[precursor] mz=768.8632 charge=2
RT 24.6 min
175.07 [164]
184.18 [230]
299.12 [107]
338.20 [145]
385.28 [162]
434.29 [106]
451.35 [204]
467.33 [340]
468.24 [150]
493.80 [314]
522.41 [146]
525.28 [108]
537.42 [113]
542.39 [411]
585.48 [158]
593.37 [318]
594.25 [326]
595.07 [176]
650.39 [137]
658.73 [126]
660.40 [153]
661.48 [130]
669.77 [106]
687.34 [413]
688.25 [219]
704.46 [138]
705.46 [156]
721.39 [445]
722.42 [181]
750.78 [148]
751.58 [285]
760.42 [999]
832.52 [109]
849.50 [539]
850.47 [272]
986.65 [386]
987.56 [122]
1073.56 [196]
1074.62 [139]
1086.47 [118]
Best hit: YGENSHQQAALYR - 99%
Chemical formula: C66H97N21O22 | Calculated mass: 1535.7117 Da | Error: +0.1 ppm | Backbone bonds with an ion: 11 of 12 | Neutral mass: 1535.712 Da | Order not fixed by the main ion series: G2-E3
Peak assignments:
y1	175.07
y2	338.20
y3	451.35
y4	522.41
y5	593.37
y6	721.39
y7	849.50
y8	986.65
y8^2	493.80
y9	1073.56
y9^2	537.42
y10^2	594.25
y12^2	687.34
b10	1086.47
y3-NH3	434.29
y6-NH3	704.46
y7-NH3	832.52
y10-H2O^2	585.48
y6 iso1	722.42
y7 iso1	850.47
y8 iso1	987.56
y9 iso1	1074.62

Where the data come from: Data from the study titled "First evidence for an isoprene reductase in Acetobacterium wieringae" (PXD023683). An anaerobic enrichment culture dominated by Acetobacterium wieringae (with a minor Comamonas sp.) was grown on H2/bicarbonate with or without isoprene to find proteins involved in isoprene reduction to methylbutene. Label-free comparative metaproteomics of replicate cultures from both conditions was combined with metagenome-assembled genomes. Sample conditions: organism: enrichment culture (Acetobacterium wieringae and Comamonas sp.); material: cells; medium: H2/bicarbonate minimal medium; treatment: no isoprene; time: 10 days. The proteins had been digested by trypsin. Setup: Orbitrap Fusion Lumos, HCD. Fragments were measured at unit resolution, so match them within 0.5 m/z.